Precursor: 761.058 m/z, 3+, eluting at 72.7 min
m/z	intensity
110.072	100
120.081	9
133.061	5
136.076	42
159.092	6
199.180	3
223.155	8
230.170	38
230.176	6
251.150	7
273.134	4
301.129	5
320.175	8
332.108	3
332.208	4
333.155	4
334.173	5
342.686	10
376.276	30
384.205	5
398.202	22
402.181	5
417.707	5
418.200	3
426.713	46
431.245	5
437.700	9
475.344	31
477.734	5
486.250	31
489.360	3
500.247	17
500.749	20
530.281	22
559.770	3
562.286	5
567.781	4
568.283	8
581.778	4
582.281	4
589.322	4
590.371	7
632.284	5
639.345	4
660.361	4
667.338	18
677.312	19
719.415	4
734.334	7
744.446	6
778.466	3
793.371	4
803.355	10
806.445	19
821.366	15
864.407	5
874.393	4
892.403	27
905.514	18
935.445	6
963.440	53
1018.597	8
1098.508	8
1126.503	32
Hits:
1) [TMT6plex]-SNMDGSAAYHLVSEDVK[TMT6plex] 0.99
Modified residues: a TMT 6/10/11-plex tag on the N-terminus and a TMT 6/10/11-plex tag on K17
Monoisotopic mass: 2280.1462 Da
Bonds covered: 15 of 16
Taxon: Homo sapiens
Observed mass: 2280.152 Da
Order not shown by the fragments: S1-N2
Ions assigned: 110.072: imm H | 136.076: imm Y | 223.155: int(HL-CO) | 230.170: intact tag | 251.150: int(HL) | 273.134: int(YH-CO) | 301.129: int(YH) | 332.108: int(SED) | 376.276: y1 | 431.245: b2 | 475.344: y2 | 562.286: b3 | 590.371: y3 | 632.284: b10 2+ | 677.312: b4 | 719.415: y4 | 734.334: b5 | 793.371: a6 | 803.355: b6-H2O | 806.445: y5 | 821.366: b6 | 864.407: a7 | 874.393: b7-H2O | 892.403: b7 | 905.514: y6 | 935.445: a8 | 963.440: b8 | 1018.597: y7 | 1098.508: a9 | 1126.503: b9

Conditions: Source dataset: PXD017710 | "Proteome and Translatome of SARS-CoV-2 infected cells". The material is from Homo sapiens. The sample: run type: fraction series; material: cells; fraction: 3. Protein cleavage by trypsin. Acquisition details: instrument Q Exactive HF, fragmentation HCD.